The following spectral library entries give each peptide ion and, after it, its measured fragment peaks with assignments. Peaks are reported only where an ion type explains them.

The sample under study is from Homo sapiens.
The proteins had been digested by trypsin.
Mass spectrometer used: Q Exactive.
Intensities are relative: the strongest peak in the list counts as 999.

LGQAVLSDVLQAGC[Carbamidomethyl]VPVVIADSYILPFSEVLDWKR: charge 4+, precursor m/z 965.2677
169.133	59	VP-CO internal
175.119	33	y1
197.128	98	VP internal
242.149	29	LQ internal
284.196	27	AVL internal
289.096	83	AGC[Carbamidomethyl] internal
296.196	130	VPV internal
299.171	31	b3
370.208	39	b4
409.280	48	PVVI internal
469.276	96	b5
480.316	29	PVVIA internal
489.292	80	y3
582.361	80	b6
595.344	58	PVVIAD internal
604.319	30	y4
717.402	26	y5
784.419	82	b8
816.475	23	y6
883.488	188	b9
996.570	163	b10
1032.545	44	y8
1124.625	213	b11
1179.610	38	y9
1195.665	120	b12
1252.687	46	b13
1276.665	877	y10
1389.748	348	y11
1412.710	39	b14
1502.834	118	y12
1665.895	53	y13
1752.921	98	y14
1867.956	34	y15
1938.989	139	y16
2052.069	151	y17
2151.142	177	y18
2347.264	999	y20
2663.374	45	y23
ID confidence: confident, 99%

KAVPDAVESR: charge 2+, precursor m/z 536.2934
175.119	141	y1
200.139	42	b2
262.151	67	y2
281.196	78	b3-H2O
299.207	121	b3
561.301	132	y5
676.325	47	y6
773.378	999	y7
872.448	156	y8
879.457	100	b9-H2O
943.484	161	y9
1071.575	323	prec
ID confidence: confident, 99%

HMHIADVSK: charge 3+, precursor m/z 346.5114
147.112	698	y1
234.145	346	y2
269.105	185	b2
388.154	999	b3-H2O
406.164	456	b3
437.213	152	HIAD internal
448.244	214	y4
519.277	448	y5
705.311	629	b6
1037.515	122	prec
ID confidence: confident, 99%